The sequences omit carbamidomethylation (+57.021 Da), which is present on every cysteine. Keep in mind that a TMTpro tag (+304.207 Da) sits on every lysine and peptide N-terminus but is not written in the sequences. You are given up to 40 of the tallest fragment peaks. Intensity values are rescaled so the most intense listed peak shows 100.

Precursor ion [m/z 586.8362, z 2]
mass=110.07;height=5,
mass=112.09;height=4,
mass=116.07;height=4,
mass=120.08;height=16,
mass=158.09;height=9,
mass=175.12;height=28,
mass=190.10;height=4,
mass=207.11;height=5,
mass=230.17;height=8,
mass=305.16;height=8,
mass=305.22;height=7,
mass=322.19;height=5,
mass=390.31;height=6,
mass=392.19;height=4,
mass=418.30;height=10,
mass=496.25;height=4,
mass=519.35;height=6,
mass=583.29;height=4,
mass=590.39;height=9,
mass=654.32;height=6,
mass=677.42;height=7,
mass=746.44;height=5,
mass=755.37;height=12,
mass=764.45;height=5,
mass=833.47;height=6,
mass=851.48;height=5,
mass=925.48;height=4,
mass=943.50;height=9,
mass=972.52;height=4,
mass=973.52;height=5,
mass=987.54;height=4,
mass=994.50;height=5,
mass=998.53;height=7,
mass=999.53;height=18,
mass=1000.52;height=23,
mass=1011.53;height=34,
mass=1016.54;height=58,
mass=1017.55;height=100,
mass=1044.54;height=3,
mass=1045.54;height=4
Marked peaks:
- 112.09: Imm-R-NH3
- 120.08: Imm-F
- 158.09: y1-NH3
- 175.12: y1
- 305.16: y2-NH3
- 305.22: whole tag
- 322.19: y2
- 390.31: a1
- 392.19: y3-NH3
- 418.30: b1
- 496.25: y4
- 519.35: b2
- 583.29: y5
- 590.39: b3
- 654.32: y6
- 677.42: b4
- 746.44: b5-H2O
- 755.37: y7
- 764.45: b5
- 833.47: b6-H2O
- 851.48: b6
Candidate: ITASSSFR
Confidence: 99%
Mods: only the fixed ones | Calculated monoisotopic mass: 1171.6522 Da | Precursor error: +4.8 ppm | Intensity explained: 35% | Protein: Endophilin-A2 (Sh3gl1, Q62419) | Position in protein: 283-290 | Neutral mass: 1171.658 Da | Order taken from the database: none

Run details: The origin of the sample is Mus musculus. Digestion: trypsin. Acquisition was done on Orbitrap Fusion Lumos.